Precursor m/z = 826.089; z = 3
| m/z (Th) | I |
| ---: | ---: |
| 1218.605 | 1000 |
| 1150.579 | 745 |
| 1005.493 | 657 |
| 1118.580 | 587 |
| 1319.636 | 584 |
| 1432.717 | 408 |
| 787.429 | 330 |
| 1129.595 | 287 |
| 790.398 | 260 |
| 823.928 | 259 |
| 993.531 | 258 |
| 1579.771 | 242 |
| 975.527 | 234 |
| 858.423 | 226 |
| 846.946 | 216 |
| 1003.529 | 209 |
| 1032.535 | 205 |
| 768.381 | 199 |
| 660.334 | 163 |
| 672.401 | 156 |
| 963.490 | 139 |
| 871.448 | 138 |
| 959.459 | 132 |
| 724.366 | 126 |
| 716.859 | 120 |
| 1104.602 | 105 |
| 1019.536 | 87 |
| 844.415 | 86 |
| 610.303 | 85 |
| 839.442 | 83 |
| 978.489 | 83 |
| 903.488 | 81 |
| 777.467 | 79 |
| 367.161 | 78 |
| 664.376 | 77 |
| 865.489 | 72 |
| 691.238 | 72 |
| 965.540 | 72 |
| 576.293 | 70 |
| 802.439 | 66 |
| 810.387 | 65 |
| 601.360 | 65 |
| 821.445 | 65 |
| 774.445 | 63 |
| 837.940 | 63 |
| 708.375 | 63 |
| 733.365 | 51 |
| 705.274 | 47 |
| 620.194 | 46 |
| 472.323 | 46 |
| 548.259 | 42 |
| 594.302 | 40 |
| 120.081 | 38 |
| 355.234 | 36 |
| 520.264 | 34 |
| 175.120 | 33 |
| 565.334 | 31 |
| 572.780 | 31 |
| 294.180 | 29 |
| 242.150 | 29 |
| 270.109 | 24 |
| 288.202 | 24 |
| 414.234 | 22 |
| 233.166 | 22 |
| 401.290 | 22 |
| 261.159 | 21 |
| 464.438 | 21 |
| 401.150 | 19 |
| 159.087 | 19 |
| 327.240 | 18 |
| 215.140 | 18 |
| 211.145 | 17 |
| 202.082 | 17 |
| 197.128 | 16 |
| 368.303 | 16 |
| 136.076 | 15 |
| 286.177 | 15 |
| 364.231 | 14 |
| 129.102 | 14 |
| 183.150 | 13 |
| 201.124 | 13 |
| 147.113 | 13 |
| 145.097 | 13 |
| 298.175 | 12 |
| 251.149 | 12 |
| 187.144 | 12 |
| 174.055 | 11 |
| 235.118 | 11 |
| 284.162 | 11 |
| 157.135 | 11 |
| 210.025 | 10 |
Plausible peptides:
1. AAGAGNEAAALFLATN(deam)GAHVNHRNK 65%
Matched peaks:
imm. F: 120.081
y1-H2O: 129.102
y1: 147.113
y2: 261.159
LAT internal: 286.177
y12++: 660.334
y13-NH3++: 708.375
y13++: 716.859
y14++: 790.398
y15-H2O++: 837.940
y15++: 846.946
y8: 975.527
y9: 1032.535
y12: 1319.636
y13: 1432.717
y14: 1579.771

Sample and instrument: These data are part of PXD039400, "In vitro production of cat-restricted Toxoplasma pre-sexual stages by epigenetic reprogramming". Organisms in this study: Homo sapiens and Toxoplasma gondii RH. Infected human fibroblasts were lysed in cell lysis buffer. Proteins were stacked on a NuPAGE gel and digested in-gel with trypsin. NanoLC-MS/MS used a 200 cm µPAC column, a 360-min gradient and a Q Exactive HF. Recorded for this sample: strain: RH AP2XII-1 mAID / AP2XI-2 mAID; material: infected human foreskin fibroblast cells; genotype: AP2XII-1 and AP2XI-2 conditional double knockdown (auxin-inducible degron); treatment: indole-3-acetic acid (AP2 depletion); time: 48 h; medium: DMEM with 10% fetal bovine serum. Peptides were produced with trypsin as the protease. The peptides were measured on Q Exactive HF.